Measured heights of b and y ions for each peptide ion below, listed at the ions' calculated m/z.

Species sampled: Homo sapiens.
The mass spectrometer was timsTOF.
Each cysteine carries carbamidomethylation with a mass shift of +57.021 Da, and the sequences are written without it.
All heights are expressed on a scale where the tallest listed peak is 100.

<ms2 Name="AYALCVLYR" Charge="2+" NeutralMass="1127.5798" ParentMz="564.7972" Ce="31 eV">
<mass_to_charge>235.108 306.145 338.182 419.229 451.266 550.335 579.260 678.328 710.365 791.412 823.449 894.487 1057.550</mass_to_charge>
<intensity>21 54 24 17 13 33 33 20 100 23 64 82 17</intensity>
<assignment>"b2" "b3" "y2" "b4" "y3" "y4" "b5" "b6" "y5" "b7" "y6" "y7" "y8"</assignment>
</ms2>

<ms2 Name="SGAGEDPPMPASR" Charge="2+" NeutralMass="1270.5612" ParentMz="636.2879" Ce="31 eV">
<mass_to_charge>216.098 402.162 430.241 517.189 561.281 614.242 658.334 711.294 755.387 842.335 870.414</mass_to_charge>
<intensity>88 57 74 58 26 100 35 53 91 17 66</intensity>
<assignment>"b3" "b5" "y4" "b6" "y5" "b7" "y6" "b8" "y7" "b9" "y8"</assignment>
</ms2>

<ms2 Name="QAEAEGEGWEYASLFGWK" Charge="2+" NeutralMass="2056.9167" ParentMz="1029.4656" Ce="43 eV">
<mass_to_charge>329.146 333.192 390.214 400.183 529.225 537.282 586.247 650.366 715.289 737.398 772.311 808.435 958.390 971.499 1087.433 1100.541 1286.620 1321.533 1343.642 1529.706</mass_to_charge>
<intensity>52 68 100 45 40 37 73 37 75 80 33 40 77 60 28 50 28 30 37 24</intensity>
<assignment>"b3" "y2" "y3" "b4" "b5" "y4" "b6" "y5" "b7" "y6" "b8" "y7" "b9" "y8" "b10" "y9" "y10" "b12" "y11" "y13"</assignment>
</ms2>

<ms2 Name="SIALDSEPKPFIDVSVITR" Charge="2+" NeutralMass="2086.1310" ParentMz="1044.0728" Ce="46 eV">
<mass_to_charge>272.160 385.245 674.420 716.346 789.446 813.399 1146.652 1185.615 1371.799 1413.726 1512.794</mass_to_charge>
<intensity>73 65 60 100 95 91 72 53 25 48 48</intensity>
<assignment>"b3" "b4" "y6" "b7" "y7" "b8" "y10" "b11" "y12" "b13" "b14"</assignment>
</ms2>

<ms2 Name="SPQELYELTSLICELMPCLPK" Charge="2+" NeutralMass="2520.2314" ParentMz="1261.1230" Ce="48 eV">
<mass_to_charge>244.166 614.333 718.341 745.374 847.383 858.458 987.500 1260.615 1261.631 1374.715</mass_to_charge>
<intensity>89 36 74 50 100 33 49 42 66 32</intensity>
<assignment>"y2" "y5" "b6" "y6" "b7" "y7" "y8" "y10" "b11" "b12"</assignment>
</ms2>